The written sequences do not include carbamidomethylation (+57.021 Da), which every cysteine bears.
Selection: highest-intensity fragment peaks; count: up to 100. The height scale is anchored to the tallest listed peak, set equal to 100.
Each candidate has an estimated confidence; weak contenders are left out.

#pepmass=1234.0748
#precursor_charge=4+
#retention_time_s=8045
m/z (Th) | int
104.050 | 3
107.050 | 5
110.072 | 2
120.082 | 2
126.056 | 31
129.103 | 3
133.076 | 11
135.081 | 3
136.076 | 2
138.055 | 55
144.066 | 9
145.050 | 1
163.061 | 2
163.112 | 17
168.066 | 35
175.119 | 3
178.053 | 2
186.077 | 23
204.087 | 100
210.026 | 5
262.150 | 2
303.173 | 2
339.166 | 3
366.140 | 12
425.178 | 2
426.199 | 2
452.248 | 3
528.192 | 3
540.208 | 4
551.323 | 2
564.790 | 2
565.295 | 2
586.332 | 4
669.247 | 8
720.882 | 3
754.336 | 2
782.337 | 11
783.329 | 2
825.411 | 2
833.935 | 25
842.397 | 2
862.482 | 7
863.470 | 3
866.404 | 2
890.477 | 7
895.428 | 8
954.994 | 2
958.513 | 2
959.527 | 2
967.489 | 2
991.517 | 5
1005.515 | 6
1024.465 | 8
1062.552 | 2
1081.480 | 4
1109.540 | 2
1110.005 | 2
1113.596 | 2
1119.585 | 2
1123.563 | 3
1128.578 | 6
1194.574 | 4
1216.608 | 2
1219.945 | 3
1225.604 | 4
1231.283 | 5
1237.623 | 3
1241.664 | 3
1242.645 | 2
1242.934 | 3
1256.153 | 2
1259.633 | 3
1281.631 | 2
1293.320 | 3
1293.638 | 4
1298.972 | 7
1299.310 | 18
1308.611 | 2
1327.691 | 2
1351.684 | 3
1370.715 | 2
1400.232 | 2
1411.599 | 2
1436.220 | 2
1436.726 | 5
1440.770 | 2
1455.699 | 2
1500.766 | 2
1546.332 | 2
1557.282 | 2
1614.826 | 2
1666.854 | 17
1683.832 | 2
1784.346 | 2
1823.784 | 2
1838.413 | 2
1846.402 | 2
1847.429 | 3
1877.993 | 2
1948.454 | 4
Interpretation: ADTHDEILEGLNFNLTEIPEAQIHEGFQELLR carrying about 1241 Da of N-glycan of unsettled composition, 90%
Measured neutral mass: 4932.270 Da
Annotated peaks: 175.12 -> y1 | 862.48 -> y7 | 991.52 -> y8 | 1128.58 -> y9 | 564.79 -> y9++ | 1241.66 -> y10 | 1440.77 -> y12 | 720.88 -> y12++ | 1666.85 -> y14 | 833.94 -> y14++ | 890.48 -> y15++ | 954.99 -> y16++ | 1005.52 -> y17++ | 425.18 -> b4 | 540.21 -> b5 | 669.25 -> b6 | 782.34 -> b7 | 895.43 -> b8 | 1024.47 -> b9 | 1081.48 -> b10 | 1194.57 -> b11 | 1308.61 -> b12 | 1455.70 -> b13 | 825.41 -> y14-NH3++ | 754.34 -> a7 | 138.06 -> HexNAc fragment oxonium | 144.07 -> HexNAc fragment oxonium | 168.07 -> HexNAc-2H2O oxonium | 186.08 -> HexNAc-H2O oxonium | 204.09 -> HexNAc oxonium | 366.14 -> HexHexNAc oxonium | 528.19 -> Hex2HexNAc oxonium | 1231.28 -> Y0+++ | 1298.97 -> Y1+++ | 1846.40 -> Y0++ | 426.20 -> internal PEAQ | 110.07 -> H immonium | 120.08 -> F immonium | 565.30 -> y9++ 13C | 1299.31 -> Y1+++ 13C

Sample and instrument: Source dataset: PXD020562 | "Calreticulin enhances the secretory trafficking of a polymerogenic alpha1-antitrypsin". The sample was sourced from Homo sapiens. Proteins were proteolysed with trypsin. Ion dissociation was performed by HCD.